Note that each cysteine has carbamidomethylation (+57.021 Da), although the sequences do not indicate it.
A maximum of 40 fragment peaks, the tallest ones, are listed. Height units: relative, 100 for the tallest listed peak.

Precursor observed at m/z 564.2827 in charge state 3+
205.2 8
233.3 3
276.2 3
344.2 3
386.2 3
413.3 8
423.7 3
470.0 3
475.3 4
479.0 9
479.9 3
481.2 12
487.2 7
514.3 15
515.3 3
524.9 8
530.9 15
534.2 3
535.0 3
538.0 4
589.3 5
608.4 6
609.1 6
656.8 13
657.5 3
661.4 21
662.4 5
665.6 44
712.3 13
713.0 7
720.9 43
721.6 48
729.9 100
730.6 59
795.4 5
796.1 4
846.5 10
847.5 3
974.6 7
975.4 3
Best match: TMENLKQGQFTHTR (99%)
Molecular formula: C71H115N23O23S
Mass error: +0.3 ppm
Matched intensity: 63%
Bond coverage: 11 of 13
Observed mass: 1689.826 Da
Ions assigned: y2 = 276.2; y3 = 413.3; y4 = 514.3; y5 = 661.4; y7 = 846.5; y8 = 974.6; y10(2+) = 608.4; y11(2+) = 665.6; y12(2+) = 729.9; y13(2+) = 795.4; y13(3+) = 530.9; b2 = 233.3; b5 = 589.3; y8-H2O(2+) = 479.0; y12-H2O(2+) = 720.9; b3-H2O = 344.2; a2 = 205.2; y11-NH3(2+) or y11-H2O(2+) = 656.8; y4+i = 515.3; y5+i = 662.4; y7+i = 847.5; y8+i = 975.4

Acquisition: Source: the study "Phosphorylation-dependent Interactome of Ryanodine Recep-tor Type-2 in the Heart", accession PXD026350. Species of origin: Mus musculus. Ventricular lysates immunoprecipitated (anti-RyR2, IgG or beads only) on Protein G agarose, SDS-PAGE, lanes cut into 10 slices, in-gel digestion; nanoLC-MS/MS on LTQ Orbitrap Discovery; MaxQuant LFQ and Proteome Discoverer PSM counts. Sample details: material: heart ventricle lysate; treatment: anti-RyR2 antibody. The enzyme used for digestion was trypsin. The peptide ions were fragmented by CID; the mass spectrometer was LTQ Orbitrap Discovery. Fragment masses are of low resolution, good to about 0.5 m/z.